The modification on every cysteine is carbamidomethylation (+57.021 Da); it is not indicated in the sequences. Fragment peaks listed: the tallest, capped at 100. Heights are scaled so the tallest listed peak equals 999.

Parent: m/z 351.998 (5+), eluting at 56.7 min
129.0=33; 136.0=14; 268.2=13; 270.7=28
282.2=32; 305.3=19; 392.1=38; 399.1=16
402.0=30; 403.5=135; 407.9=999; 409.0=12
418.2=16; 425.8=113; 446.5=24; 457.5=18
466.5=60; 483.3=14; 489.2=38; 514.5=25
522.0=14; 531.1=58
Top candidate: GAYKYLEELAKKKQS
Match confidence: 0.99
Could also be: -
Calculated monoisotopic mass: 1754.9567 Da; Explained intensity: 14%; Cleavages seen: 6 of 14; Precursor neutral mass: 1754.954 Da; Stretches of unproven order: G1-A2, Y5-L6, L9-S15
Peak labels: 129.0 b2, 402.0 y7++, 446.5 y11+++, 466.5 y8++, 489.2 y12+++, 531.1 y9++

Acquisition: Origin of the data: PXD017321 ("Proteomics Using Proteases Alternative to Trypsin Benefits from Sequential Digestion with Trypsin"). Source species: Schizosaccharomyces pombe OY26. The sample: strain: oy26; material: whole cell lysate; extract: in-gel digest with AspN. Digest: Asp-N. Which instrument and fragmentation? LTQ Orbitrap Elite and CID. Expect fragment mass errors of up to 0.5 m/z.